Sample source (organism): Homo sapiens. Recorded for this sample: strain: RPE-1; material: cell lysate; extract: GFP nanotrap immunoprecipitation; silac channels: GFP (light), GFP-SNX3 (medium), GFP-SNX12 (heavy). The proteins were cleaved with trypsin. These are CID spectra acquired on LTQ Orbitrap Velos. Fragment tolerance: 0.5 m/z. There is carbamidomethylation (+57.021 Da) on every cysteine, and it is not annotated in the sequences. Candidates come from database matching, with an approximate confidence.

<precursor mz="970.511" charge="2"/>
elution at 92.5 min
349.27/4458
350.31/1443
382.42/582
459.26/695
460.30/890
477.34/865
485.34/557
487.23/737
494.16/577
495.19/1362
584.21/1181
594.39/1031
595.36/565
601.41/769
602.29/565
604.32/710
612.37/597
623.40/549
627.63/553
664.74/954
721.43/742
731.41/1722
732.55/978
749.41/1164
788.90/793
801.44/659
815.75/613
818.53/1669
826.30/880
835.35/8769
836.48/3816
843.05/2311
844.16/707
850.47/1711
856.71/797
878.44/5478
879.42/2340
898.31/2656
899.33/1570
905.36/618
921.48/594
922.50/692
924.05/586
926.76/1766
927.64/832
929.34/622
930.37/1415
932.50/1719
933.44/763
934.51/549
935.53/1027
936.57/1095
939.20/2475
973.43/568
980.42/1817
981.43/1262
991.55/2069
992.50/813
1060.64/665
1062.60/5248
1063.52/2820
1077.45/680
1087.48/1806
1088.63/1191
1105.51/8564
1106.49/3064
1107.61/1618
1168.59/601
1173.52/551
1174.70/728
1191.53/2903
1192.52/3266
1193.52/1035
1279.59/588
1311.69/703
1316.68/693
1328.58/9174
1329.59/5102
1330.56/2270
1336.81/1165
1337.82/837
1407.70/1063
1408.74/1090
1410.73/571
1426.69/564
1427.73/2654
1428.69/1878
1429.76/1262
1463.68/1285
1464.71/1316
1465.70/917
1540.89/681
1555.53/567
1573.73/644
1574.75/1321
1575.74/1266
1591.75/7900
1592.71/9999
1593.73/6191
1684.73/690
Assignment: SPAGSIVHELNPNFQPPK(+8), 0.99
Formula: C81[13C]6H134N22[15N]2O26
Cleavages seen: 11 of 17
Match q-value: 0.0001
From protein: Asparagine--tRNA ligase, cytoplasmic (NARS1, O43776)
Position in protein: 368-385
Organism: Homo sapiens
Residues whose order the peaks leave open: S1-A3, G4-S5, P12-N13, P16-K18
Interpreted peaks: 349.27 = y3 | 350.31 = y3 M+1 | 459.26 = y4-H2O | 460.30 = y4-NH3 | 477.34 = y4 | 485.34 = a6 | 495.19 = b6-H2O | 584.21 = a7 | 594.39 = b7-H2O | 612.37 = b7 | 664.74 = y11^2 | 731.41 = b8-H2O | 732.55 = b8-H2O M+1 | 749.41 = b8 | 835.35 = y7 | 836.48 = y7 M+1 | 843.05 = y15^2 | 878.44 = b9 | 879.42 = b9 M+1 | 932.50 = y8-NH3 | 933.44 = y8-NH3 M+1 | 973.43 = b10-H2O | 991.55 = b10 | 992.50 = b10 M+1 | 1062.60 = y9 | 1063.52 = y9 M+1 | 1077.45 = a11 | 1087.48 = b11-H2O | 1088.63 = b11-H2O M+1 | 1105.51 = b11 | 1106.49 = b11 M+1 | 1173.52 = y10-H2O | 1191.53 = y10 | 1311.69 = y11-NH3 | 1316.68 = b13 | 1328.58 = y11 | 1329.59 = y11 M+1 | 1410.73 = y12-NH3 | 1427.73 = y12 | 1428.69 = y12 M+1 | 1463.68 = b14 | 1464.71 = b14 M+1 | 1540.89 = y13 | 1573.73 = b15-H2O | 1574.75 = b15-NH3 | 1575.74 = b15-NH3 M+1 | 1591.75 = b15 | 1684.73 = y15